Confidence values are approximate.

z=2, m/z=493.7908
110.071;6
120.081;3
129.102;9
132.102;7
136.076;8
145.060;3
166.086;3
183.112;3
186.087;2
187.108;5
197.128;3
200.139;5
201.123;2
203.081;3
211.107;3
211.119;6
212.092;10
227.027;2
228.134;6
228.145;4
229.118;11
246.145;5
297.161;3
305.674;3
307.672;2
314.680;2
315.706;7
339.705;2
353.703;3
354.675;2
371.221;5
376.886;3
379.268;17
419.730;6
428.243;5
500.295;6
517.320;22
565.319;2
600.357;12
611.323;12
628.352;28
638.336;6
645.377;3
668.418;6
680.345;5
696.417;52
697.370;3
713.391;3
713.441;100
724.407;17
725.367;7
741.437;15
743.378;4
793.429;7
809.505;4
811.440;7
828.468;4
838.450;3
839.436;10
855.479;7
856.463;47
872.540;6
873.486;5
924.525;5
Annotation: y1 +L (132.102), y2 +N (246.145), b2 +AR (228.145), b5 +KSG (500.295), b6 +Q (628.352), b6++ (314.680), b7 +L (741.437), b7++ (371.221), b8 +N (855.479), b8++ (428.243), y2-H2O (228.134), y2-NH3 (229.118), b2-NH3 (211.119), b6-NH3 (611.323), b6-H2O++ (305.674), b7-NH3 (724.407), b8-NH3 (838.450), b8-NH3++ (419.730), a6 (600.357), a7 (713.441)
Putative peptide: ARKSGQLNL
Certainty: very high, 99%
Modified residues: none; Theoretical neutral mass: 985.5669 Da; Bond coverage: 5 of 8; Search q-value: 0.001; Species: Homo sapiens

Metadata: This one is from Homo sapiens. Conditions of this sample: material: lung tumor tissue; clinical group: non-small cell lung carcinoma; extract: MHC class I immunoprecipitation (W6/32), eluted peptides. No protease digestion was performed before the peptides were measured. Which instrument? orbitrap.